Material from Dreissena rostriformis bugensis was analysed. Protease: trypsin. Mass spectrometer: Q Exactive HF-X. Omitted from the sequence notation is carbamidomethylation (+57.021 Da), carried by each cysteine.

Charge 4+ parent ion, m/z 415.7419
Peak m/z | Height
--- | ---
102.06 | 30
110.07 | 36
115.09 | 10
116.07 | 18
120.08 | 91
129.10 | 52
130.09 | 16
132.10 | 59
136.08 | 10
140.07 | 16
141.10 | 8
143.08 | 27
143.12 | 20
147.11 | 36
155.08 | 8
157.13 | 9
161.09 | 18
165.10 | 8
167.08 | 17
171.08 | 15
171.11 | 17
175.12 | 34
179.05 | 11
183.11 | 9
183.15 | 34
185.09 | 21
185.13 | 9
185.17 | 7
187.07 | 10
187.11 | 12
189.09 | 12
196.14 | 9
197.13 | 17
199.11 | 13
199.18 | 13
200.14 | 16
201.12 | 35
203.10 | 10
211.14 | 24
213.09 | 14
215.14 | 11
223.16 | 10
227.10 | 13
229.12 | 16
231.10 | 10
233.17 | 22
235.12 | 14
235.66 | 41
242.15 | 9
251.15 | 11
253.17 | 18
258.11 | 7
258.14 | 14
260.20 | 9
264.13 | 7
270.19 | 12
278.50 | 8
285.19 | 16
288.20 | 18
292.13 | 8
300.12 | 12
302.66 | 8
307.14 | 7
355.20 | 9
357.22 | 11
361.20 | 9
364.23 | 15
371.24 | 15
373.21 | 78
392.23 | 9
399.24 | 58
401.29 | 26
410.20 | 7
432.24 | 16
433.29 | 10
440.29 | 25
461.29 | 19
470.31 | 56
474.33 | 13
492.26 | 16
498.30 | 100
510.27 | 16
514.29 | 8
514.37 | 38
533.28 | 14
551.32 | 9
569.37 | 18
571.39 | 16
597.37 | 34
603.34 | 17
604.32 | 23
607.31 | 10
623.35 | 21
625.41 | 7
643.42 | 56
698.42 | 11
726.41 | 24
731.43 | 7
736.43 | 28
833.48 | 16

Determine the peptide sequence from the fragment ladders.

The precursor sits at m/z 415.7419 with charge 4+, so the neutral mass is 1658.938 Da.

The y series is read from the C-terminus and starts from water plus a proton (19.018):
y1 147.11: +128.09 = K
y3 373.21: +226.10 = a gap that may be E + P (this step gives no order)
y4 510.27: +137.06 = H
y5 623.35: +113.08 = L/I
y6 736.43: +113.08 = L/I
y7 833.48: +97.05 = P
From: last y ion; to: whole peptide (MH+); difference: 826.47 = residues not identified by this step

b series (read from the N-terminus; start 1.007, a proton):
b2 270.19: +269.18 = a gap that may be L/I + R (this step gives no order)
b3 399.24: +129.05 = E
b4 498.30: +99.06 = V
b5 597.37: +99.07 = V
b6 726.41: +129.04 = E

Across the two ladders, b 726.41 to the complement of y 833.48: 101.06 = T

These steps get as far as [gap 269.18]EVVETPLLH[gap 226.10]K, leaving the gaps open. I and L are not distinguished.

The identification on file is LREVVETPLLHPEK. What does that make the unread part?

The gap of 269.18 is LR, calculated 269.185.
The gap of 226.10 is PE, calculated 226.095.
Calculated mass 1658.936 Da; observed 1658.938 Da.

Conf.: very high, 99%
Labelled peaks:
102.06,Imm-E
110.07,Imm-H
129.10,y(1)-18
130.09,y(1)-17
147.11,y(1)
187.11,y(3)^2
253.17,b(2)-17
258.14,y(2)-18
270.19,b(2)
278.50,y(7)^3
355.20,y(9)^3
364.23,internal LLH
371.24,a(3)
373.21,y(3)
399.24,b(3)
461.29,internal PLLH
470.31,a(4)
492.26,y(4)-18
498.30,b(4)
510.27,y(4)
597.37,b(5)
623.35,y(5)
698.42,a(6)
726.41,b(6)
736.43,y(6)
833.48,y(7)